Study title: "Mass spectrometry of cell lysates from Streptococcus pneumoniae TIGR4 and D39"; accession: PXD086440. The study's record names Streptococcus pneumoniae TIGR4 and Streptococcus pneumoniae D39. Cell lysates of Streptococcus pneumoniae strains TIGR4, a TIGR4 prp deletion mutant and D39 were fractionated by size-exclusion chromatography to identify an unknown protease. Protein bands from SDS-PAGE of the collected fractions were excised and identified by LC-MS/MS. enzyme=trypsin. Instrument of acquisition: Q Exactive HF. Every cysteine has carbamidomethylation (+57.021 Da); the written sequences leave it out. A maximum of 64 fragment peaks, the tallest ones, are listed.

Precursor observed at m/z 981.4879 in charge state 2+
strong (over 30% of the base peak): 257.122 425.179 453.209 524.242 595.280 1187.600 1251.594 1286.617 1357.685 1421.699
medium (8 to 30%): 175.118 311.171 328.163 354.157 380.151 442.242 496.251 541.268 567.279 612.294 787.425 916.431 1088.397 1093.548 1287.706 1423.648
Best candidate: AANAGGVAVSALEM(+15.99)SQNSLR - 90%
Mods: oxidation on M14; Formula: C79H136N26O30S; Theoretical neutral mass: 1960.9636 Da; Bonds covered: 6 of 19; Species: Streptococcus pneumoniae
Explained peaks:
1187.600 y11-CH4SO+
524.242 b7-NH3+
1251.594 y11+
1421.699 y13+
595.280 b8-NH3+
425.179 b6-NH3+
257.122 b3+
1093.548 y9+
541.268 b7+
175.118 y1+
328.163 b4+